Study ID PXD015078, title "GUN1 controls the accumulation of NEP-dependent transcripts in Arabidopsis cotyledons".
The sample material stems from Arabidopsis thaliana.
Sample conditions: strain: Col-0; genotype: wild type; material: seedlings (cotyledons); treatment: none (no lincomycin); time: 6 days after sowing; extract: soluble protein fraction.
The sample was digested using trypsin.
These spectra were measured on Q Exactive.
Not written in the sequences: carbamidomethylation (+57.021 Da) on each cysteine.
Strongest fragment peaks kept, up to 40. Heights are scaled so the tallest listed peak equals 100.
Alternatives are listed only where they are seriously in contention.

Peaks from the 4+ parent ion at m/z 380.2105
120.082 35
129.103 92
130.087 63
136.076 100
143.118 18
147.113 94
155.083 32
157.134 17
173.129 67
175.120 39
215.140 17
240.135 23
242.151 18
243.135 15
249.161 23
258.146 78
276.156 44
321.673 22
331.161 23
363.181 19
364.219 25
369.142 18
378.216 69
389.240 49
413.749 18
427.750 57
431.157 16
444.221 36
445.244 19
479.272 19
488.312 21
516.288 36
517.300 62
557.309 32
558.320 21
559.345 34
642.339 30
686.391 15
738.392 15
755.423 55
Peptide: KNHVYLVM(ox)GAIEK (prob. 0.99)
PTMs: oxidation on M8; Elemental formula: C68H112N18O19S; Calculated monoisotopic mass: 1516.8072 Da; Precursor error: +3.8 ppm; Matched intensity: 62%; Bonds covered: 8 of 12; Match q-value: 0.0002; Residues whose order the peaks leave open: K1-V4, G9-A10
Assigned peaks:
120.082 35 ?
129.103 92 y1-18
130.087 63 y1-17
136.076 100 Y immonium
143.118 18 ?
147.113 94 y1
155.083 32 ?
157.134 17 ?
173.129 67 ?
175.120 39 ?
215.140 17 int(IE-28)
240.135 23 ?
242.151 18 int(GAI)
243.135 15 int(IE)
249.161 23 ?
258.146 78 y2-18
276.156 44 y2
321.673 22 b5^2
331.161 23 ?
363.181 19 b3-17
364.219 25 ?
369.142 18 ?
378.216 69 b6^2
389.240 49 y3
413.749 18 ?
427.750 57 b7^2
431.157 16 ?
444.221 36 ?
445.244 19 ?
479.272 19 b4
488.312 21 ?
516.288 36 ?
517.300 62 y5
557.309 32 ?
558.320 21 ?
559.345 34 ?
642.339 30 b5
686.391 15 ?
738.392 15 b6-17
755.423 55 b6